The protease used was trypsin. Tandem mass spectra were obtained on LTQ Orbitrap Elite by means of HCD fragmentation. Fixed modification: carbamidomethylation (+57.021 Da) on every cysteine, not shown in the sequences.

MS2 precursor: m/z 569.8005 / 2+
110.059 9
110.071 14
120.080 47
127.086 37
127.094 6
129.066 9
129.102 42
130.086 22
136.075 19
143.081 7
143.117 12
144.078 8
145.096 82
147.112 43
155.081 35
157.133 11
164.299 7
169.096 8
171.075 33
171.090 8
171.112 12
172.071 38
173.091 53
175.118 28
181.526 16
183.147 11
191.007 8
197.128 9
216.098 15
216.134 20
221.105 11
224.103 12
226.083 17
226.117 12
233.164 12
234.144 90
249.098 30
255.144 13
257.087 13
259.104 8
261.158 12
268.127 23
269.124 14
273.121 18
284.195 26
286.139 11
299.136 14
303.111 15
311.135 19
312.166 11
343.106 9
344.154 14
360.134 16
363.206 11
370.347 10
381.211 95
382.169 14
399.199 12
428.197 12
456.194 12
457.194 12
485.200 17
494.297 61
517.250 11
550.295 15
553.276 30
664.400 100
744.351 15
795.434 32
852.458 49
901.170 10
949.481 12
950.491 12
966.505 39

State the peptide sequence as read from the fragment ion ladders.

Precursor m/z 569.8005, charge 2+, neutral mass 1137.586 Da.

With water plus a proton (19.018) as the starting point, the y ladder from the C-terminus reads:
y1 147.112: +128.094 = K
y2 234.144: +87.032 = S
y3 381.211: +147.067 = F
y4 494.297: +113.086 = L/I
y6 664.400: +170.103 = possibly A + V, or G + L/I
y7 795.434: +131.034 = M
y8 852.458: +57.024 = G
y9 966.505: +114.047 = N
Gap from the last y ion to MH+: 172.09 = possibly A + T

Beginning at a proton (1.007), read the b ions from the N-terminus:
b2 173.091: +172.084 = possibly A + T
b4 344.154: +171.063 = possibly G + N

These singly charged ions give only part of the sequence: <172.084>NGM<170.103>LFSK. Read L as L or I.

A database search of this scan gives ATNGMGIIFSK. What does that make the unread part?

172.084 Da is AT, whose residues add up to 172.085.
170.103 Da is GI, whose residues add up to 170.106.
Total: 1137.585 Da calculated, 1137.586 Da from the precursor.

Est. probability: 0.99
Peaks accounted for: y6+ at 664.400, y3+ at 381.211, y2+ at 234.144, a2+ at 145.096, y4+ at 494.297, b2+ at 173.091, y8+ at 852.458, F immonium at 120.080, y1+ at 147.112, y1-H2O+ at 129.102, y9+ at 966.505, int NG at 172.071, b2-H2O+ at 155.081, y7+ at 795.434, int GII at 284.195, y1-NH3+ at 130.086, y2-H2O+ at 216.134, int NGMG at 360.134, int TN at 216.098, int NGM at 303.111, b4+ at 344.154, b3-H2O+ at 269.124, y9-NH3+ isotope at 950.491, int IF at 261.158, int GI at 171.112, y9-NH3+ at 949.481, int IF-CO at 233.164, int GI-CO at 143.117, int NG-CO at 144.078